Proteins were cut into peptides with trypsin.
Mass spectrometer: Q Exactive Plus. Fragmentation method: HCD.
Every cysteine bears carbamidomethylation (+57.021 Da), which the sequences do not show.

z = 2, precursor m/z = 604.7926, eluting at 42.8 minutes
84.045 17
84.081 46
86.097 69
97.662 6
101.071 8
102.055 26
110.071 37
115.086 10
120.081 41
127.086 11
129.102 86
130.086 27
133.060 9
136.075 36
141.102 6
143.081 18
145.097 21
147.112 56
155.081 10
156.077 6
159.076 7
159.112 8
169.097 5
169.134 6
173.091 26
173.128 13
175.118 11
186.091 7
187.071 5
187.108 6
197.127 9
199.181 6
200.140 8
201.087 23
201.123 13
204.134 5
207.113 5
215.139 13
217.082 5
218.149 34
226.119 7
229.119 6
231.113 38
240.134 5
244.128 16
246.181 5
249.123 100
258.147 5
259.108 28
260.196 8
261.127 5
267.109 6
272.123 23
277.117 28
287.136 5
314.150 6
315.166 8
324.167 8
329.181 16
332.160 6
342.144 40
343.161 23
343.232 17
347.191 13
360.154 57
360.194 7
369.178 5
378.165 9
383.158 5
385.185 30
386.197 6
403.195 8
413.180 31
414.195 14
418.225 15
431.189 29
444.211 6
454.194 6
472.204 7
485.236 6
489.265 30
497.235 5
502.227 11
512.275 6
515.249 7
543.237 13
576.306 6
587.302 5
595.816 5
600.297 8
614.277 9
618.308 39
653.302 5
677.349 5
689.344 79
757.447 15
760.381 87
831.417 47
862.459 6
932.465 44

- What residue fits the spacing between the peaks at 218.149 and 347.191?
  Observed difference: 129.042. Matching residue: glutamate (E). Residue mass: 129.043.

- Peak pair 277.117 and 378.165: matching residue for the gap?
  Difference 101.048, in line with threonine (T) (residue mass 101.048).

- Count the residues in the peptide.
  Peptide length = 12 residues.

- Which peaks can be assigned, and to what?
  147.11 y1, 218.15 y2, 347.19 y3, 418.23 y4, 489.27 y5, 618.31 y6, 689.34 y7, 760.38 y8, 831.42 y9, 932.47 y10, 277.12 b2, 378.17 b3, 129.10 y1-18, 130.09 y1-17, 200.14 y2-18, 201.12 y2-17, 329.18 y3-18, 600.30 y6-18, 259.11 b2-18, 360.15 b3-18, 431.19 b4-18, 502.23 b5-18, 102.06 a1, 249.12 a2, 115.09 int. AA-28, 143.08 int. AA, 145.10 int. TA-28, 155.08 int. TA-18, 173.09 int. TA, 201.09 int. AE, 226.12 int. TAA-18, 244.13 int. TAA, 272.12 int. AAE, 315.17 int. TAAA, 343.16 int. AAAE, 84.05 imm(E-18), 84.08 imm(K-17), 120.08 imm(F)

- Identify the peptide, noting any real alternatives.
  {"EFTAAAEAAEAK": "near certain"}